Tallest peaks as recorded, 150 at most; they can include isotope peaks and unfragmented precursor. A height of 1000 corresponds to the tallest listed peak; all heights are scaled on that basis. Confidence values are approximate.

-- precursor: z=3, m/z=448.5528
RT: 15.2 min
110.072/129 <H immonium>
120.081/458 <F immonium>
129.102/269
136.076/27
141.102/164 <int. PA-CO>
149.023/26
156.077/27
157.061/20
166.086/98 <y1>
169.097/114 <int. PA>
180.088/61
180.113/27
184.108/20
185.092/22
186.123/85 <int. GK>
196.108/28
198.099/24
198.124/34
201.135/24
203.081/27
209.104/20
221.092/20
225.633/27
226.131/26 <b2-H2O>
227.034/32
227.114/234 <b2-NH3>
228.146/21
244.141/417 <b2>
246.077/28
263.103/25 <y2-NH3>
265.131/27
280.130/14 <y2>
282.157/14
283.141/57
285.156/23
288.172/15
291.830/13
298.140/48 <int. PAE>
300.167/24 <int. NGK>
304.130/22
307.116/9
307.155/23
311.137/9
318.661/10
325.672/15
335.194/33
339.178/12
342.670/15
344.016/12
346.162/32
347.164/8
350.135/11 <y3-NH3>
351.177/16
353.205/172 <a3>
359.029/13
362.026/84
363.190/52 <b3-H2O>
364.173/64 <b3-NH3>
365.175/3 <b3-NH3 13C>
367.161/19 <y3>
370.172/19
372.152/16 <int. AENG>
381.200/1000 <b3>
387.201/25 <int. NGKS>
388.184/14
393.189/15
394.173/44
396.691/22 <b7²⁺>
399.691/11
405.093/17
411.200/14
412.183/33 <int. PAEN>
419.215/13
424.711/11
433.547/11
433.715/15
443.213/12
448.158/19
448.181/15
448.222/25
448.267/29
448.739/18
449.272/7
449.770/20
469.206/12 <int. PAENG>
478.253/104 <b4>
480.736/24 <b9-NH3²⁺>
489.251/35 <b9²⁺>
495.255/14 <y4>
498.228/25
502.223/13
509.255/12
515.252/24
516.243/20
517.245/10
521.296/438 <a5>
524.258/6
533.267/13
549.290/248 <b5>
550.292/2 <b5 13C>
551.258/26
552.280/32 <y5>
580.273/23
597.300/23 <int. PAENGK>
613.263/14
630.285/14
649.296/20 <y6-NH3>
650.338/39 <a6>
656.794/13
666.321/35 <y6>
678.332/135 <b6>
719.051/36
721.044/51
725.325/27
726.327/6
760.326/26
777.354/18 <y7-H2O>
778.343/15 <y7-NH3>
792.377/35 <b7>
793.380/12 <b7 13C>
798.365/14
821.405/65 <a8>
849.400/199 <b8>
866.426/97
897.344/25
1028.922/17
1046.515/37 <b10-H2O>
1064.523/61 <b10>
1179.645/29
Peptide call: SRHPAENGKSNF
Conf.: very strong
Mods: none
Calculated monoisotopic mass: 1342.6378 Da
Share of listed intensity explained: 70%
Backbone bonds with an ion: 10 of 11
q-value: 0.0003
Source protein: Beta-2-microglobulin (B2M, P61769)
Measured neutral mass: 1342.637 Da
Order not fixed by the main ion series: S1-R2

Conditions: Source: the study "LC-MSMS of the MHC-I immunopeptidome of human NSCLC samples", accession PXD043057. The specimen is from Homo sapiens. The sample: material: lung tumor tissue; clinical group: non-small cell lung carcinoma; extract: MHC class I immunoprecipitation (W6/32), eluted peptides. Take into account that no protease digestion was applied to these peptides. The mass spectrometer was orbitrap.